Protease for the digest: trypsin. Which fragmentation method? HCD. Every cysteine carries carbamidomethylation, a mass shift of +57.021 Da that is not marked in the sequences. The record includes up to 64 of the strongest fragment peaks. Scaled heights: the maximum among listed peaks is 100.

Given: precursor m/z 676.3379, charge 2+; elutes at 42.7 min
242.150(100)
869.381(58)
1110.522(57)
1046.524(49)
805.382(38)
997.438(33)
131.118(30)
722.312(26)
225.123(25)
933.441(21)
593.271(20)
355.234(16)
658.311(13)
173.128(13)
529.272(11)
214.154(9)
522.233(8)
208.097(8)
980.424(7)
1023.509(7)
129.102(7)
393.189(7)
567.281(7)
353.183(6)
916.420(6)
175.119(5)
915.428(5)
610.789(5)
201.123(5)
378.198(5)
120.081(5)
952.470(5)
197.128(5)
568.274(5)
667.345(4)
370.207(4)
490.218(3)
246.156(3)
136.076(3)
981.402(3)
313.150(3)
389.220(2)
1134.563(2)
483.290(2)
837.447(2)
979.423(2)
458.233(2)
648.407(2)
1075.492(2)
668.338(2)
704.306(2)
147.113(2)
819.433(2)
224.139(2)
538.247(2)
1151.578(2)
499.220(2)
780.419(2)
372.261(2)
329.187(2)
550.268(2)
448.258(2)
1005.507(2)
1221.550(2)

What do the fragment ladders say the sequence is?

The precursor is at m/z 676.3379, its charge is 2+, and its neutral mass is 1350.661 Da.

The y ladder begins at 19.018 (water plus a proton) and is read from the C-terminus:
y1 175.119: +156.101 = R
y2 246.156: +71.037 = A
y3 393.189: +147.033 = M(+15.99)
y4 522.233: +129.044 = E
y5 593.271: +71.038 = A
y6 722.312: +129.041 = E
y7 869.381: +147.069 = F
y8 997.438: +128.057 = Q
y9 1110.522: +113.084 = L/I
Remainder from the last y ion to MH+: 241.15 = a gap that fits L/I + Q (order open)

Take a proton (1.007) as the start and read the b series from the N-terminus:
b2 242.150: +241.143 = a gap that fits L/I + Q (order open)
b3 355.234: +113.084 = L/I
b4 483.290: +128.056 = Q

From these steps alone: [241.143 Da]LQFEAEM[+15.9949]AR. Any L could be I.

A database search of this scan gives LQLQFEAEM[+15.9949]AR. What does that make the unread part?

Gap 241.143 -> LQ (241.143)
Peptide mass: 1350.660 Da (calculated).

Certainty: 0.99
Peaks accounted for:
242.15: b2
869.38: y7
1110.52: y9
1046.52: y9-CH4SO
805.38: y7-CH4SO
997.44: y8
722.31: y6
225.12: b2-NH3
933.44: y8-CH4SO
593.27: y5
355.23: b3
658.31: y6-CH4SO
529.27: y5-CH4SO
214.15: a2
522.23: y4
393.19: y3
175.12: y1
610.79: y10-H2O++
120.08: F immonium
370.21: internal QLQ
490.22: y8-H2O++
246.16: y2
389.22: internal LQF
483.29: b4
979.42: y8-H2O
458.23: y4-CH4SO
704.31: y6-H2O
224.14: b2-H2O
499.22: y8++
1221.55: y10-NH3